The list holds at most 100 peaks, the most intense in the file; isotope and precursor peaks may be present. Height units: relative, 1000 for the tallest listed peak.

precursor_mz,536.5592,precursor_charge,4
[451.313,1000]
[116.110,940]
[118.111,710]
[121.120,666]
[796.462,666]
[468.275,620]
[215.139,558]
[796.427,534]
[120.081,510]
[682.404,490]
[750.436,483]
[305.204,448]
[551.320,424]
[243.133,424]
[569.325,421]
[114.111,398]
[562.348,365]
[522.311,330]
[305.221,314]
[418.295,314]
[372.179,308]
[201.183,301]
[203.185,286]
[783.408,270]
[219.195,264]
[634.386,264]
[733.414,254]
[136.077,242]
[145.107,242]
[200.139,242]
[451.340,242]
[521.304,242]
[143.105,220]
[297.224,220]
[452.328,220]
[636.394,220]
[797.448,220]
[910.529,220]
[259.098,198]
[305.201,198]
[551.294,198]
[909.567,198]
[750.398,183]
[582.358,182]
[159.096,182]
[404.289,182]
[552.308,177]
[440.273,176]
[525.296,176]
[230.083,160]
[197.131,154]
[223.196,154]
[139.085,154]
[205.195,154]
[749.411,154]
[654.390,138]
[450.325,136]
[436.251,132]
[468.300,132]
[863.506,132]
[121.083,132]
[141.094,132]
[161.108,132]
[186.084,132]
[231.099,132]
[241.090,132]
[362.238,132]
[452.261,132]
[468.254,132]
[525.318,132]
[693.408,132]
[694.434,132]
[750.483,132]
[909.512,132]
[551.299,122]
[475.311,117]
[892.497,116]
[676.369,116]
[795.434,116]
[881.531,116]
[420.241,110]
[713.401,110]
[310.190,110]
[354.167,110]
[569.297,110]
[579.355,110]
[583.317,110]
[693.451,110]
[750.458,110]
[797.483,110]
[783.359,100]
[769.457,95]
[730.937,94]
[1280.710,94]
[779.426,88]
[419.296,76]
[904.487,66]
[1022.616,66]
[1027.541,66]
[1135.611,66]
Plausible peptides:
* [iTRAQ8plex]-YTLNILEEIGGGQK[iTRAQ8plex]	0.99
Monoisotopic mass: 2142.2146 Da
Error: -3.2 ppm
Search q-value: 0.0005
Measured neutral mass: 2142.208 Da
Fragment matches: [(451.313, "y(1) +K[iTRAQ8plex]"), (636.394, "y(3) +GQ"), (693.408, "y(4) +G"), (750.436, "y(5) +G"), (863.506, "y(6) +I"), (468.275, "b(1) +[iTRAQ8plex]-Y"), (569.325, "b(2) +T"), (682.404, "b(3) +L"), (796.462, "b(4) +N"), (1022.616, "b(6) +IL"), (1280.710, "b(8) +EE"), (562.348, "y(2)-NH3"), (310.190, "y(3)-NH3^2"), (733.414, "y(5)-NH3"), (552.308, "y(8)-H2O^2"), (551.320, "b(2)-H2O"), (779.426, "b(4)-NH3"), (892.497, "b(5)-NH3"), (440.273, "a(1)"), (136.077, "Y immonium"), (114.111, "reporter"), (116.110, "reporter"), (118.111, "reporter"), (121.120, "reporter")]

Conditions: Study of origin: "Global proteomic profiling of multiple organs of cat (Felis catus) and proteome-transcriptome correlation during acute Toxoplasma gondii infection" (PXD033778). Species of origin: Felis catus. Recorded for this sample: time: 7 days post-infection. Digest: trypsin. Mass spectrometer used: TripleTOF 5600.